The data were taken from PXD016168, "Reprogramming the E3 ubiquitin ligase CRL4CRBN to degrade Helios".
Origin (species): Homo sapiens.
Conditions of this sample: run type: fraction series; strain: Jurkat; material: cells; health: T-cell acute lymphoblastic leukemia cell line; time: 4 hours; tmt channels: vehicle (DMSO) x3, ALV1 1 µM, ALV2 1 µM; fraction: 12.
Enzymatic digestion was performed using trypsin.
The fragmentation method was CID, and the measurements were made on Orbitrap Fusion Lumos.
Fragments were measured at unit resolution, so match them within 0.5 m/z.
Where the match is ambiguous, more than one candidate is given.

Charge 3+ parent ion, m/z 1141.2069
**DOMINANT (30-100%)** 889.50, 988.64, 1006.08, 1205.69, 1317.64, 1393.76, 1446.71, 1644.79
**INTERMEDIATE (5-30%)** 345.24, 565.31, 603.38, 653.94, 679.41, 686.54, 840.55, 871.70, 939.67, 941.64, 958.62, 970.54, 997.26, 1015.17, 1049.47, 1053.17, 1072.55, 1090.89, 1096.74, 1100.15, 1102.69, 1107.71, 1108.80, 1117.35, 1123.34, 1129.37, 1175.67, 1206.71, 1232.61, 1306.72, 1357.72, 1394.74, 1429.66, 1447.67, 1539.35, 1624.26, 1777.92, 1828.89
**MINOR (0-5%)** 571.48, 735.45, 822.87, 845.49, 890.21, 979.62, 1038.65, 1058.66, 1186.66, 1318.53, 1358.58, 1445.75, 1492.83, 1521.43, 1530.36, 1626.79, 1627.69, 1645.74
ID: (tmt)-DPSSNDINGGMEPTPSTVSTPS(ph)PSADLLGLR (confidence 95%)
Formula: C137[13C]4H231N37[15N]O56PS
Calculated monoisotopic mass: 3420.5959 Da
Explained intensity: 81%
Bonds covered: 17 of 30
From protein: AP-2 complex subunit alpha-1 (AP2A1, O95782)
Protein's organism: Homo sapiens
Neutral mass: 3420.599 Da
Stretches of unproven order: D1-D6, P13-T14, P21-S22, P23-A25, L27-L30
Peak labels: 571.48 [y5] | 603.38 [y11^2] | 653.94 [y12^2] | 686.54 [y6] | 840.55 [y17-98^2] | 845.49 [b6] | 871.70 [b15^2] | 889.50 [y17^2] | 939.67 [y19-98^2] | 941.64 [y9] | 958.62 [b7] | 979.62 [y19-18^2] | 988.64 [y19^2] | 1006.08 [b18-18^2] | 1015.17 [b18^2] | 1049.47 [b19-18^2] | 1053.17 [y20^2] | 1058.66 [b19^2] | 1072.55 [b8] | 1100.15 [b20-18^2] | 1107.71 [y11-98] | 1175.67 [y23^2] | 1186.66 [b10] | 1205.69 [y11] | 1206.71 [y11+i] | 1306.72 [y12] | 1317.64 [b11] | 1318.53 [b11+i] | 1393.76 [y13] | 1429.66 [b12-17] | 1446.71 [b12] | 1447.67 [b12+i] | 1492.83 [y14] | 1624.26 [b30^2] | 1626.79 [b14-18] | 1627.69 [b14-18+i] | 1644.79 [b14] | 1645.74 [b14+i] | 1777.92 [y17] | 1828.89 [b16]